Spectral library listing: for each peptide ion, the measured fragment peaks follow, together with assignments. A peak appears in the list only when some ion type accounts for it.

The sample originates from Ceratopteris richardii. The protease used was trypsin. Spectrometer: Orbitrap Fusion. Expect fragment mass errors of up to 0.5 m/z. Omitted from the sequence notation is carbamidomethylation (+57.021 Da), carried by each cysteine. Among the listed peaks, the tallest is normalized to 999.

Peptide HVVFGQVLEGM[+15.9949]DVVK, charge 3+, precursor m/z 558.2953
384.3 487 b7²⁺
440.7 482 b8²⁺
453.8 408 y8²⁺
496.4 152 b9-H2O²⁺
505.3 544 b9²⁺
664.2 801 y6
665.3 134 y6 isotope
668.3 456 b6
714.6 357 b13²⁺
764.2 849 b14²⁺
767.4 723 b7
793.4 999 y7
794.4 339 y7 isotope
880.3 131 b8
906.4 312 y8
Certainty: high, 99%

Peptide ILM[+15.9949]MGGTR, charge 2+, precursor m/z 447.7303
227.2 260 b2
333.1 50 y3
334.6 317 y6²⁺
374.1 271 b3
390.2 259 y4
438.4 293 prec-H2O²⁺
504.1 71 y5-NH3
505.1 112 b4
521.2 378 y5
522.1 78 y5 isotope
668.2 999 y6
669.2 328 y6 isotope
Certainty: high, 99%